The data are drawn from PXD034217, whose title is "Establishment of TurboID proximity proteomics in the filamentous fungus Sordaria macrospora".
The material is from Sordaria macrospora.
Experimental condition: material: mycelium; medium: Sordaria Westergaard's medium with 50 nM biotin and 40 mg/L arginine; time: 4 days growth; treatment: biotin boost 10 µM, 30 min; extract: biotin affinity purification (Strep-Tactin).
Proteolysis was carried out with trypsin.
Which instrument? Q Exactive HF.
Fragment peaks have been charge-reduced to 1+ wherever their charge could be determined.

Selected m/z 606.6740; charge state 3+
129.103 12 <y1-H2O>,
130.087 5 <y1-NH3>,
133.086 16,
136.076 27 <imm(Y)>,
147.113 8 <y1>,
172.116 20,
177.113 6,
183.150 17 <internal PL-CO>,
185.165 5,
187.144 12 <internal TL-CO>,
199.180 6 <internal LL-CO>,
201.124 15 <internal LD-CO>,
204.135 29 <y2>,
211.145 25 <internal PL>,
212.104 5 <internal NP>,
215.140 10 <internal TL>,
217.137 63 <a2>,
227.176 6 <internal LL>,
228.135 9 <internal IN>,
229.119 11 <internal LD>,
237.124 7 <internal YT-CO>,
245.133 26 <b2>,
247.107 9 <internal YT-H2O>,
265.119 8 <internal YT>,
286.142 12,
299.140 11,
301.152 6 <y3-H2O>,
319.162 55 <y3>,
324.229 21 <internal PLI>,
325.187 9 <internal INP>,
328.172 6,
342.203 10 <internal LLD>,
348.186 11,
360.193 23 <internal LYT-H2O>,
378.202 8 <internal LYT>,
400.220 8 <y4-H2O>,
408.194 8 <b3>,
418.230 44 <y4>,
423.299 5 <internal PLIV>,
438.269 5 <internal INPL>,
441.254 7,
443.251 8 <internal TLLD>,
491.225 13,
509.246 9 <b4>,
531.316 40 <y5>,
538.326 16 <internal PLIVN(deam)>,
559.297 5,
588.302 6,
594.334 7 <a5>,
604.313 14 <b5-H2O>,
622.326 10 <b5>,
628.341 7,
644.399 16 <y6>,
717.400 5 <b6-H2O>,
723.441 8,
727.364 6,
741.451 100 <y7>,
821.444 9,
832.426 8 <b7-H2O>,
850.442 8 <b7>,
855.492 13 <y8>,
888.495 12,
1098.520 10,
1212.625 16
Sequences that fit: {"MLYTLLDINPLIVN(deam)GK": "firm"}
Theoretical neutral mass: 1817.0009 Da; Precursor error: -0.4 ppm; Share of listed intensity explained: 81%; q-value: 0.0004; Organism: Sordaria macrospora; Neutral mass: 1817.000 Da; Order not fixed by the main ion series: M1-L2, L6-D7